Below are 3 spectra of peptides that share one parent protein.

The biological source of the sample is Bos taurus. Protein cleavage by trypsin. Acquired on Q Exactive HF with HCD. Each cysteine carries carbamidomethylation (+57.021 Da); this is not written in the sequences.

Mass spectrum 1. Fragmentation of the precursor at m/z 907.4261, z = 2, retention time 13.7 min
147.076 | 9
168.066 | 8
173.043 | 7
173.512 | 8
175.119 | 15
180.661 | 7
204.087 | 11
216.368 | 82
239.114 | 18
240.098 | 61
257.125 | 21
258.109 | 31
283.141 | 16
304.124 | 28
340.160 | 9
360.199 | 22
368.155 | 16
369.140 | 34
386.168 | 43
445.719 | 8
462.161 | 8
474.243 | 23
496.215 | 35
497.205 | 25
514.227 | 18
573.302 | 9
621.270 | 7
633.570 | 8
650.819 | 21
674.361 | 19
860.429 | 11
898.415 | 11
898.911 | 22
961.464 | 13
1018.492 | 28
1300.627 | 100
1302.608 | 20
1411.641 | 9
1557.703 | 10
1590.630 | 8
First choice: QQEQPGQGTADTVNGQR (99%)
Ions assigned: y1 (175.119) | b2-H2O (239.114) | b2-NH3 (240.098) | b2 (257.125) | int(QE) (258.109) | int(QPG) (283.141) | int(PGQG) (340.160) | y3 (360.199) | b3-H2O (368.155) | b3-NH3 (369.140) | b3 (386.168) | y4 (474.243) | b4-H2O (496.215) | b4-NH3 (497.205) | b4 (514.227) | y13 2+ (650.819) | y6 (674.361) | y8 (860.429) | precursor-H2O 2+ (898.415) | precursor-NH3 2+ (898.911) | y9 (961.464) | y10 (1018.492) | y13 (1300.627)

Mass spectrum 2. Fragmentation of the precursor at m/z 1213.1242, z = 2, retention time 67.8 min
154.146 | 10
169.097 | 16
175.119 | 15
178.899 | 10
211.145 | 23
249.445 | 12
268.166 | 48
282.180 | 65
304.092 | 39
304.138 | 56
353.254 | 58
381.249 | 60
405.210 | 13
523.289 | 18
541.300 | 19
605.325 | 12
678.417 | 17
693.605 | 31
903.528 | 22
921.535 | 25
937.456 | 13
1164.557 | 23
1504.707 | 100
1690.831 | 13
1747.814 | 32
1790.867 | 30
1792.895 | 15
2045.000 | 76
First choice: LPAVPTVGSVPQDQVSNMSITER (99%)
Ions assigned: int(PA) (169.097) | y1 (175.119) | b2 (211.145) | int(PAV) (268.166) | b3 (282.180) | a4 (353.254) | b4 (381.249) | y3 (405.210) | int(PTVGSV) (541.300) | y5 (605.325) | b7 (678.417) | b10-H2O (903.528) | b10 (921.535) | y10 (1164.557) | y13 (1504.707) | y15 (1690.831) | y16 (1747.814) | y19 (2045.000)

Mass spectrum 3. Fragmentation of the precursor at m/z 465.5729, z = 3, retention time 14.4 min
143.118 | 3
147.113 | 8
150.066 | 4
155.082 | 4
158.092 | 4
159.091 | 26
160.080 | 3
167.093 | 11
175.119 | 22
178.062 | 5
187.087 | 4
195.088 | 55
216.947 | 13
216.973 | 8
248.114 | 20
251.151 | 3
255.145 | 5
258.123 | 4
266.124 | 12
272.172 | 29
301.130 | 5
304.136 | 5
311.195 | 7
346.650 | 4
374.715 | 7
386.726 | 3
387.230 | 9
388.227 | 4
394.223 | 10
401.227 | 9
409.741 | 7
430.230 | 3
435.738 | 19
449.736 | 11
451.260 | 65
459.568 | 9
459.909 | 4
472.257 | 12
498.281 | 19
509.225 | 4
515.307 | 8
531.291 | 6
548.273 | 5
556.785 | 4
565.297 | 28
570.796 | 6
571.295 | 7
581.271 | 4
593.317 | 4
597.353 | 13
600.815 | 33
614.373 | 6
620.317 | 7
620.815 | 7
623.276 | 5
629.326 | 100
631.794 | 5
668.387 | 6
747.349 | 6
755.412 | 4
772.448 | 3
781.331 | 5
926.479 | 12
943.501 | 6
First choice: HGAWGNSAVSRPR (99%)
Ions assigned: y1-NH3 (158.092) | imm(W) (159.091) | a2 (167.093) | y1 (175.119) | b2 (195.088) | b3-H2O (248.114) | y2-NH3 (255.145) | int(AW) (258.123) | b3 (266.124) | y2 (272.172) | b7-H2O 2+ (346.650) | y7 2+ (386.726) | precursor-H2O 3+ (459.568) | y9 2+ (472.257) | y4-NH3 (498.281) | b5 (509.225) | y4 (515.307) | y10-NH3 2+ (556.785) | y10 2+ (565.297) | y5-NH3 (597.353) | y11 2+ (600.815) | y5 (614.373) | y12-H2O 2+ (620.317) | y12-NH3 2+ (620.815) | y12 2+ (629.326) | y6-NH3 (668.387) | y7-NH3 (755.412) | y7 (772.448) | b8 (781.331) | y9-NH3 (926.479) | y9 (943.501)

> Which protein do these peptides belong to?
Lipopolysaccharide-responsive and beige-like anchor protein (LRBA, A0A3Q1MGD3).